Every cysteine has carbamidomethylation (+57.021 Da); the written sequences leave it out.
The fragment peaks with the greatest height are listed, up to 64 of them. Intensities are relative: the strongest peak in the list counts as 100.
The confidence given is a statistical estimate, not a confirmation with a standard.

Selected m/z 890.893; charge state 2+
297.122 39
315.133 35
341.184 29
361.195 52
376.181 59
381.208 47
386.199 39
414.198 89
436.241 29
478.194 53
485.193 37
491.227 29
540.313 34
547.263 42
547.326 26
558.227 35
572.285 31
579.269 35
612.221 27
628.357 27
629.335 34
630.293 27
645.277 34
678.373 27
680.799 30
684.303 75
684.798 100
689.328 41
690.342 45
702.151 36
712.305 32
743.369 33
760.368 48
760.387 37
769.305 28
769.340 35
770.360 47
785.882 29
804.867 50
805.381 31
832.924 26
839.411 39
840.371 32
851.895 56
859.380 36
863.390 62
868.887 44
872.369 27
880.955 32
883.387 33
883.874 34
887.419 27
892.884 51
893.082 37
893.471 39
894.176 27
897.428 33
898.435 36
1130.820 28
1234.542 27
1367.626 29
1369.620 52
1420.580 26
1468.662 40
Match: GDAAVYCFHAAAGEWR (99%)
Mods: only the fixed ones; Chemical formula: C79H109N23O23S; Calculated monoisotopic mass: 1779.7787 Da; Cleavages seen: 9 of 15; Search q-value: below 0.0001
Interpreted peaks:
| m/z | ion |
|---|---|
| 361.20 | y2 |
| 547.26 | y4 |
| 689.33 | y6 |
| 760.37 | y7 |
| 897.43 | y8 |
| 684.30 | y11++ |
| 769.34 | y13++ |
| 804.87 | y14++ |
| 315.13 | b4 |
| 414.20 | b5 |
| 1234.54 | b12 |
| 1420.58 | b14 |
| 297.12 | b4-H2O |
| 386.20 | a5 |
| 684.80 | y11++ isotope |
| 898.44 | y8 isotope |

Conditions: In terms of species, the sample is from Homo sapiens. Experimental condition: material: esophagogastric junction tissue. The proteins were cleaved with trypsin. What were the spectra measured on? autoflex.